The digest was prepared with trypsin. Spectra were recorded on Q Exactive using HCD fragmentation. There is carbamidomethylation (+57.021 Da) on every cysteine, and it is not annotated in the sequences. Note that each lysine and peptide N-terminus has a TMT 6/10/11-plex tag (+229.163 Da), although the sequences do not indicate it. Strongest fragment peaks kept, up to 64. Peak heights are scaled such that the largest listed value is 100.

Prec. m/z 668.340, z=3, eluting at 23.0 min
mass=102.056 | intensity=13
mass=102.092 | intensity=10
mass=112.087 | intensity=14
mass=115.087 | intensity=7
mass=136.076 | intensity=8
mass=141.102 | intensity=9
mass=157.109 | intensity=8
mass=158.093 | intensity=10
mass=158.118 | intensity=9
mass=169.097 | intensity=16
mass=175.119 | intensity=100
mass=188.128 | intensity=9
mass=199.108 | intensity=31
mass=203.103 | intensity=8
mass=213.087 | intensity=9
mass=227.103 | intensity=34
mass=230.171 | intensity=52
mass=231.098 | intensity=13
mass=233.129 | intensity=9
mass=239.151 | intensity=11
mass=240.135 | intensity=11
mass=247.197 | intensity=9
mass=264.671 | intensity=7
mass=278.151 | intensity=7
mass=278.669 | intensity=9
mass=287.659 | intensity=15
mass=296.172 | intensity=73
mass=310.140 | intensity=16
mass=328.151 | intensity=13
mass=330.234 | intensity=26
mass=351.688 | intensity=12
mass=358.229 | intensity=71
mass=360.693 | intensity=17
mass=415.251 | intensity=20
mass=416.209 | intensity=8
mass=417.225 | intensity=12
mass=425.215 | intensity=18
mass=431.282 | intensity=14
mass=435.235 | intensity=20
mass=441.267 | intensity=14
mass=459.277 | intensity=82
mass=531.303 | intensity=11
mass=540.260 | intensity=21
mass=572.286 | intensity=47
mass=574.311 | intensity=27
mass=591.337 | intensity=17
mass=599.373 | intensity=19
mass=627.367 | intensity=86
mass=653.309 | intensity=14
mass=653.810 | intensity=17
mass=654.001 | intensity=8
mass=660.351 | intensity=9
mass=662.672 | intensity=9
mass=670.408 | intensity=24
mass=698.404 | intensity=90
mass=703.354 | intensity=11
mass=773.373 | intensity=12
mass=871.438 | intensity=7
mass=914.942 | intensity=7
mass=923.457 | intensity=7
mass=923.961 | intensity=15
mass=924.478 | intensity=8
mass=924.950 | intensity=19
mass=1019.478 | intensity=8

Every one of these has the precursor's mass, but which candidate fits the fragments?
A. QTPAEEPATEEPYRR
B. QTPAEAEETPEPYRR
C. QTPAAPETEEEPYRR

Candidate C. The number of matched b and y ions is 9 for A, 8 for B and 12 for C.

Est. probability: 0.99
Assignments: Imm-E = 102.06, Imm-R-NH3 = 112.09, Imm-Y = 136.08, int. PA-CO = 141.10, y1-H2O = 157.11, y1-NH3 = 158.09, int. PA = 169.10, y1 = 175.12, int. TP = 199.11, int. ET-CO = 203.10, int. ET-H2O = 213.09, int. PE = 227.10, tag ion = 230.17, int. ET = 231.10, int. PAA = 240.14, y4-NH3++ = 287.66, y4++ = 296.17, int. PET-H2O = 310.14, int. PET = 328.15, a1 = 330.23, y5-H2O++ = 351.69, b1 = 358.23, y5++ = 360.69, y6-H2O++ = 416.21, int. PYR = 417.23, y6++ = 425.22, a2 = 431.28, b2-H2O = 441.27, b2 = 459.28, y8++ = 540.26, y4-NH3 = 574.31, y4 = 591.34, a4 = 599.37, b4 = 627.37, y10++ = 653.31, y10++ isotope = 653.81, a5 = 670.41, b5 = 698.40, y5-NH3 = 703.35, b14++ = 914.94